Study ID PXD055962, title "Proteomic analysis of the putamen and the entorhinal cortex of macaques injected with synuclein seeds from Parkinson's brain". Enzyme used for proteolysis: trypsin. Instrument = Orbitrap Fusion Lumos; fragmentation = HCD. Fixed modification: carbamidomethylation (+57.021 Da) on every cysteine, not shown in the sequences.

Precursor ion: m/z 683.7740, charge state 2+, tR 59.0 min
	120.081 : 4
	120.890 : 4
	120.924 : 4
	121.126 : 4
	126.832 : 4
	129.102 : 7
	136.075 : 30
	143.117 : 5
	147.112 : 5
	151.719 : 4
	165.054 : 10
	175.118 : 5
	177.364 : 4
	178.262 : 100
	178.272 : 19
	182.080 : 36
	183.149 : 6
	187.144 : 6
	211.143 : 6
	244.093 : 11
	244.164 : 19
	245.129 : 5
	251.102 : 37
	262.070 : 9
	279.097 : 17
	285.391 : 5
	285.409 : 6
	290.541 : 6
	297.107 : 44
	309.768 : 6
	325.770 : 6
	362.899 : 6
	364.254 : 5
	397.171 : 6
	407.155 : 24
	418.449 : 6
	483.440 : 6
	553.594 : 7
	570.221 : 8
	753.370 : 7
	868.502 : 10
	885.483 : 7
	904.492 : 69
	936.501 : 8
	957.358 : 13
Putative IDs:
- DYQYSDQGIDY [99%]
Modified residues: none
Calculated monoisotopic mass: 1365.5361 Da
Precursor mass error: -1.9 ppm
Matched intensity: 34%
Backbone bonds with an ion: 6 of 10
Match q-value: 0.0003
Protein: Calponin (CNN3, A0A2I3M6L2)
Order taken from the database: D1-Y2, S5-G8
Marked peaks: 182.080 y_1+, 297.107 y_2+, 279.097 b_2+, 407.155 b_3+, 570.221 b_4+, 957.358 b_8+, 251.102 a_2+, 136.075 imm(Y)